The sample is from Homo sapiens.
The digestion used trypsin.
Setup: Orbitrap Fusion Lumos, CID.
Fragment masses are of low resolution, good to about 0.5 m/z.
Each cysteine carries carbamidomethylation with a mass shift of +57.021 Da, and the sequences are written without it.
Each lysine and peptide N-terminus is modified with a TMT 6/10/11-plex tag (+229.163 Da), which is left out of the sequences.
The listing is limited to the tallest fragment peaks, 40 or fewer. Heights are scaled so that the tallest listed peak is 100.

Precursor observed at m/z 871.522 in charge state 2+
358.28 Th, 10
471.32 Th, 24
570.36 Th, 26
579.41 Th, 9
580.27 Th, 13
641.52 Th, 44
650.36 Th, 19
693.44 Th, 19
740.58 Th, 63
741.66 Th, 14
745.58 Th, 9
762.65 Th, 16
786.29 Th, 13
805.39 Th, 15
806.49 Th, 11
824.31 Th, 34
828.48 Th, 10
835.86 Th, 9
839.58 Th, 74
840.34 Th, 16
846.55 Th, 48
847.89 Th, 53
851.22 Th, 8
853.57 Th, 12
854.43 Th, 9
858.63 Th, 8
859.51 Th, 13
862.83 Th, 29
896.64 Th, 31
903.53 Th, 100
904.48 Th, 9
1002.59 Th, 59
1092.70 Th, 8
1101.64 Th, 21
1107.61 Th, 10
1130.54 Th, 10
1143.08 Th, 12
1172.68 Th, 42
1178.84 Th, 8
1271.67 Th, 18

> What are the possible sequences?
GALVAVVGPVGCGK, 0.99

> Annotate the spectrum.
ion	m/z
b2	358.28
b3	471.32
b4	570.36
b5	641.52
y4	650.36
b6	740.58
b6 isotope	741.66
y6-H2O	828.48
b7	839.58
y6	846.55
precursor-H2O^2	862.83
b8	896.64
y7	903.53
y7 isotope	904.48
y8	1002.59
b10	1092.70
y9	1101.64
y10	1172.68
y11	1271.67

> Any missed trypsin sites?
None present.

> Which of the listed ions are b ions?
b2, b3, b4, b5, b6, b7, b8 and b10.

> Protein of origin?
ATP-binding cassette sub-family C member 3 (ABCC3, O15438), residues 654 to 667.

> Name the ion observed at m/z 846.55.
m/z 846.55: y6, the last 6 residues (PVGCGK), charge 1+.